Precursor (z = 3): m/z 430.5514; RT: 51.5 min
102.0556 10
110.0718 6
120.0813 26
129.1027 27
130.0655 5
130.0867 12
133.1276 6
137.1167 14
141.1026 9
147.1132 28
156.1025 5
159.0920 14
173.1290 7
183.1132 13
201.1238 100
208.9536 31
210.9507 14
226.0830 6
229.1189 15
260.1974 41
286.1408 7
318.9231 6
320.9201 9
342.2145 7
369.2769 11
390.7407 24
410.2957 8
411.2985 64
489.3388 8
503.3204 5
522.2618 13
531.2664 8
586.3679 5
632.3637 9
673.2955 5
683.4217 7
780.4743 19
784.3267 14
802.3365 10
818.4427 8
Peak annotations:
  102.0556 imm(E)
  129.1027 y1-H2O
  130.0867 y1-NH3
  147.1132 y1
  159.0920 imm(W)
  201.1238 a2
  229.1189 b2
  260.1974 y2
  503.3204 y4
  522.2618 y8-H2O++
  531.2664 y8++
  632.3637 y5
  818.4427 y6
Peptide: DLENWEKDIK, high
Modifications: none | Elemental formula: C57H88N14O20 | Matched intensity: 46% | Backbone bonds with an ion: 6 of 9 | Protein's organism: Homo sapiens | Residues the ladder does not order: D1-L2, E3-N4, K7-D8

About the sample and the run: Sampled organism(s): Homo sapiens. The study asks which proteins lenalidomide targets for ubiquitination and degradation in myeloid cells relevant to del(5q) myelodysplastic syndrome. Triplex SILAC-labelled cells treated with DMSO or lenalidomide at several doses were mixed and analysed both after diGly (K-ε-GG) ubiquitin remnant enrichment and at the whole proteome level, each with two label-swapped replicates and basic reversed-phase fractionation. Sample conditions: extract: whole proteome; method: triplex SILAC (light/medium/heavy), basic reversed-phase fractionation, Q Exactive; silac mix: light DMSO, medium lenalidomide 1 uM, heavy lenalidomide 10 uM; fraction: 12. Digestion: trypsin. Peptide fragmentation: HCD.